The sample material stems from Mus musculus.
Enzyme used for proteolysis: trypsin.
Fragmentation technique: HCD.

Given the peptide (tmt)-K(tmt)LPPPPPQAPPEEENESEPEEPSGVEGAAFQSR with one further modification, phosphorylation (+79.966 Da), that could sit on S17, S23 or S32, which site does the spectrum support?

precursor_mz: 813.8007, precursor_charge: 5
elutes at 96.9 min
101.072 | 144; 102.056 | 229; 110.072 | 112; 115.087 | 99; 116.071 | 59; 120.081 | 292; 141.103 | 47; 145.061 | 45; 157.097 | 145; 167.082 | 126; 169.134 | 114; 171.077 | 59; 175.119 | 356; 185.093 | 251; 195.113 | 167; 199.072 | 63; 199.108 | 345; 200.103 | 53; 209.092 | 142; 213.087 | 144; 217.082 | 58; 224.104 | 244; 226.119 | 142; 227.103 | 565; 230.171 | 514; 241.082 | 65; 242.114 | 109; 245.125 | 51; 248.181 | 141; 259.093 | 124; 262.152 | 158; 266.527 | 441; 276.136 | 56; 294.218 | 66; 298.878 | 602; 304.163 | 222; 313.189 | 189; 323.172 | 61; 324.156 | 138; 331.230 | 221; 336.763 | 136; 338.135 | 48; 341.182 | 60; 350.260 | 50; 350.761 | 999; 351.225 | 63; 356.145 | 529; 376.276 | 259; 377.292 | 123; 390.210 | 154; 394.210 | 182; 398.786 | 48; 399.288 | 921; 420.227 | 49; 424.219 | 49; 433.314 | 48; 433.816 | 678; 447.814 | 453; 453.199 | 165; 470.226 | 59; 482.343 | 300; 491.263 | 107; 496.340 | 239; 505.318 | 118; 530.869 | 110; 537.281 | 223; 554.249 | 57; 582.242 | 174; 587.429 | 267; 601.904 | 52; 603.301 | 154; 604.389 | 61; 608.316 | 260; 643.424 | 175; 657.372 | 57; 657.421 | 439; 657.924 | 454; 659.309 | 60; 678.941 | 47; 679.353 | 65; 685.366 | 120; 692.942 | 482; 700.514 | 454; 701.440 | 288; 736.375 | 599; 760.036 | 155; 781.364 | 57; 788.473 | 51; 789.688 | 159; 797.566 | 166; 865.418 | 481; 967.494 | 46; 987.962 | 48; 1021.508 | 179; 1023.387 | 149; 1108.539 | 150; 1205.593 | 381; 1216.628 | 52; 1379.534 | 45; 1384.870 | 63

S17 is the modified position, so the peptide reads (tmt)-K(tmt)LPPPPPQAPPEEENES(ph)EPEEPSGVEGAAFQSR. The ion evidence from y(12)++ at 603.301, y(11) at 1108.539 and y(12) at 1205.593 matches a modified S17 and not a modification on S23. The ions y(7) at 736.375, y(8) at 865.418 and y(12) at 1205.593 fit S17 and not S32.

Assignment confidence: 99%
Marked peaks:
- b(2)++, 350.761
- b(3)++, 399.288
- y(7), 736.375
- internal-PE, 227.103
- internal-PEE, 356.145
- whole tag, 230.171
- b(9)++, 692.942
- y(8), 865.418
- b(8)++ isotope, 657.924
- b(2), 700.514
- b(4)++, 447.814
- b(8)++, 657.421
- y(12), 1205.593
- y(1), 175.119
- internal-PE-CO, 199.108
- Imm-F, 120.081
- b(1), 587.429
- y(5), 608.316
- internal-PS, 185.093
- internal-PSG-H2O, 224.104
- b(5)++, 496.340
- Imm-E, 102.056
- y(4), 537.281
- internal-PPQA, 394.210
- y(10), 1021.508
- internal-PPEEE, 582.242
- internal-PP, 195.113
- b(3), 797.566
- internal-PPEE, 453.199
- y(2), 262.152
- y(12)++, 603.301
- y(3), 390.210
- y(11), 1108.539
- internal-GV, 157.097
- Imm-Q, 101.072
- internal-PE-H2O, 209.092
- internal-PQ, 226.119
- internal-PPE, 324.156
- internal-PS-H2O, 167.082
- internal-EE, 259.093
- internal-PSG, 242.114
- internal-PPPQA, 491.263
- b(1)++, 294.218
- y(6), 679.353
- internal-EE-H2O, 241.082
- b(9), 1384.870
- internal-PPQ, 323.172
- internal-PSGV, 341.182
- y(13)-NH3++, 659.309
- internal-PSGVE, 470.226
- internal-FQ, 276.136
- internal-QA, 200.103
- y(2)-NH3, 245.125
- internal-PPPQ, 420.227
- internal-PEE-H2O, 338.135
- internal-SG, 145.061